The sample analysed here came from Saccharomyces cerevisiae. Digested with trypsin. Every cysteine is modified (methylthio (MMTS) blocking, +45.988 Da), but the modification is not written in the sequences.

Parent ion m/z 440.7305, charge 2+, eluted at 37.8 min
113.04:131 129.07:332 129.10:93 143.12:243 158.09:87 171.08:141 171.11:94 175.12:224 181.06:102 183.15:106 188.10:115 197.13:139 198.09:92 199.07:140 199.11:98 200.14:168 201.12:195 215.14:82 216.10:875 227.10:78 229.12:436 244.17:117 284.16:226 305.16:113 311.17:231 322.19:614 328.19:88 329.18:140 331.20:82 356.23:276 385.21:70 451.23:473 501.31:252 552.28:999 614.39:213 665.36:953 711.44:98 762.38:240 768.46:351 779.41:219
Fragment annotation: 158.09: y1-NH3; 175.12: y1; 188.10: a2; 197.13: int LT-H2O; 198.09: b2-H2O; 199.07: b2-NH3; 215.14: int LT; 216.10: b2; 305.16: y2-NH3; 311.17: b3-H2O; 322.19: y2; 329.18: b3; 451.23: y3; 552.28: y4; 665.36: y5; 762.38: y6-NH3; 779.41: y6
Peptide call: TNLTEFR (confidence 0.99)
Elemental formula: C38H61N11O13; Monoisotopic mass: 879.4450 Da; Mass error: +1.6 ppm; Bonds covered: 6 of 6; Organism: Saccharomyces cerevisiae; Peptide ends: one end was not made by the enzyme; Order taken from the database: none